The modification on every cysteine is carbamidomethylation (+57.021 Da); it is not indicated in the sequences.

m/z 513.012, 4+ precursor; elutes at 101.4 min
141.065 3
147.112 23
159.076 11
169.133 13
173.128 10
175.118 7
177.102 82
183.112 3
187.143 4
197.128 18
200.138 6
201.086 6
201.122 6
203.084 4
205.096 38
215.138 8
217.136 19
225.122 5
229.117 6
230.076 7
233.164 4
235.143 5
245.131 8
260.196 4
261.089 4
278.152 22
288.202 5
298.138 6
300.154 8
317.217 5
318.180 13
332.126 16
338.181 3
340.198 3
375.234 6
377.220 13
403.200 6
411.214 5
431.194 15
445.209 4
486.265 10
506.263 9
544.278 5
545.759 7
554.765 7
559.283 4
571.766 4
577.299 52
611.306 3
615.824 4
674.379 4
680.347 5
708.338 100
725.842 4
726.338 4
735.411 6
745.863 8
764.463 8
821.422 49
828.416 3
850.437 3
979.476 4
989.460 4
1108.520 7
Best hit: KAGTQIDNIEEDFRDGLK
Certainty: 90%
PTMs: none
Matched intensity: 14%
Bonds covered: 11 of 17
Protein match: Actinin alpha 4 (ACTN4, A0A671WDH0)
Residues: 45-62
Observed mass: 2048.019 Da
Residues whose order the peaks leave open: K1-A2, G3-Q5, D7-N8, F13-D15
Peak identities: 147.11 y1, 183.11 b2-NH3, 200.14 b2, 260.20 y2, 317.22 y3, 340.20 b4-H2O, 486.27 b5, 545.76 y9-H2O^2, 554.77 y9^2, 611.31 y10^2, 725.84 y12^2, 726.34 y12^2 13C, 735.41 y6, 828.42 b8, 850.44 y7, 979.48 y8, 1108.52 y9

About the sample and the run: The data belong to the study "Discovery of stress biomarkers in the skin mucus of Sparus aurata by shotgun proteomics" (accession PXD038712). Sample species: Sparus aurata. The proteins underwent trypsin digestion. The mass spectrometer was Q Exactive.